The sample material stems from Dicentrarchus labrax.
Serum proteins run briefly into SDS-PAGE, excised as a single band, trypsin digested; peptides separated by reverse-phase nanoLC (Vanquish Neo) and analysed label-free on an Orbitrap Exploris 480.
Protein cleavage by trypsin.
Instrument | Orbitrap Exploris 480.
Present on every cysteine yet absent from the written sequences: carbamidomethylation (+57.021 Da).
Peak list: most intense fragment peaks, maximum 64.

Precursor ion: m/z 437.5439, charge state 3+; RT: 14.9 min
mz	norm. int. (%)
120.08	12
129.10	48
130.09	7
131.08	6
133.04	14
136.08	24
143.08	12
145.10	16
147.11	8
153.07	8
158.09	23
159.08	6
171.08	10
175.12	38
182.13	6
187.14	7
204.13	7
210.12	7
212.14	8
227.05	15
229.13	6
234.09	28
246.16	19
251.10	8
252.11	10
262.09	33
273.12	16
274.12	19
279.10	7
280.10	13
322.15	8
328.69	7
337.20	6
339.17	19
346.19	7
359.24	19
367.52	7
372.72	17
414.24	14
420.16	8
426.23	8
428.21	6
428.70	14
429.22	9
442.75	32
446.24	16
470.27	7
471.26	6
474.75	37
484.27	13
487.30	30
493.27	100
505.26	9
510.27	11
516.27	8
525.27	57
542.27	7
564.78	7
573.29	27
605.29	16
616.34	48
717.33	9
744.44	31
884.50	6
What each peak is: 175.12 [y1+ +R]; 246.16 [y2+ +A]; 359.24 [y3+ +L]; 487.30 [y4+ +Q]; 616.34 [y5+ +E]; 744.44 [y6+ +K]; 372.72 [y6++]; 446.24 [y7++ +M[+15.9949]]; 474.75 [y8++ +G]; 525.27 [y9++ +T]; 605.29 [y10++ +C]; 262.09 [b2+ +TC]; 420.16 [b4+ +TG]; 158.09 [y1-NH3+]; 229.13 [y2-NH3+]; 470.27 [y4-NH3+]; 414.24 [y7-CH4SO++]; 884.50 [y8-CH4SO+]; 442.75 [y8-CH4SO++]; 493.27 [y9-CH4SO++]; 516.27 [y9-H2O++]; 573.29 [y10-CH4SO++]; 234.09 [a2+]; 131.08 [internal TG-CO]; 159.08 [internal TG]; 133.04 [immonium C(cam)]
Top hit: TCTGM[+15.9949]KEQLAR
Estimated probability: 99%
Mods: oxidation on M5
Chemical formula: C51H91N17O19S2
Monoisotopic mass: 1309.6119 Da
Share of listed intensity explained: 60%
Protein: B30.2/SPRY domain-containing protein (si:ch211-14a17.10, A0A8P4GA14)
Residues: 71-81
Organism: Dicentrarchus labrax
Observed mass: 1309.610 Da